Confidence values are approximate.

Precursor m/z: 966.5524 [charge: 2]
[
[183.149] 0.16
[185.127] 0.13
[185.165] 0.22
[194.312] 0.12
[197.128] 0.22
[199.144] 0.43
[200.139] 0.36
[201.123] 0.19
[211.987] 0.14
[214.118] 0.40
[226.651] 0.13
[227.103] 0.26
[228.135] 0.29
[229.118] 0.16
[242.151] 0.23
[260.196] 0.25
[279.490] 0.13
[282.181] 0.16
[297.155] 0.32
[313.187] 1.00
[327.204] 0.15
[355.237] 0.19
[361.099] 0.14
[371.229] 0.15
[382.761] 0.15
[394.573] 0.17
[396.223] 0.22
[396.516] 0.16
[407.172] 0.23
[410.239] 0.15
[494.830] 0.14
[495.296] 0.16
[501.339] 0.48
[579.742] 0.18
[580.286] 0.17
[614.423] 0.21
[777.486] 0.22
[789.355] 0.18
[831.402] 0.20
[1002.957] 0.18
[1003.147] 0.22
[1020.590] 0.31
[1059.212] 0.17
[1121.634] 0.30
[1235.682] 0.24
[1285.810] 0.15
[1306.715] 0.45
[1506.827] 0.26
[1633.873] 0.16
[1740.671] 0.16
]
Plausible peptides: {"VVNLSLANTGWYLLQLK": 0.99}
Modifications: none; Elemental formula: C91H146N22O24; Calculated monoisotopic mass: 1931.0880 Da; Precursor mass error: +1.1 ppm; Intensity explained: 43%; Cleavages seen: 11 of 16; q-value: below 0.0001; Protein match: DUF2723 domain-containing protein (CT2009, Q8KAY9); Location: 559-575; Organism: Chlorobaculum tepidum; Neutral mass: 1931.090 Da; Order taken from the database: S5-L6, G10-W11, L14-Q15, L16-K17
Assignments:
mz,ion
199.144,b2
260.196,y2
313.187,b3
327.204,VNL internal
355.237,LLQ internal
371.229,y3-NH3
407.172,GWY internal
495.296,b5-H2O
501.339,y4
614.423,y5
777.486,y6
1020.590,y8
1121.634,y9
1235.682,y10
1306.715,y11
1506.827,y13

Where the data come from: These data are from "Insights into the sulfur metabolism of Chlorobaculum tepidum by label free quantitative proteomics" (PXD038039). The sample was prepared from Chlorobaculum tepidum TLS. Cleavage enzyme: trypsin. Fragmentation was carried out by HCD.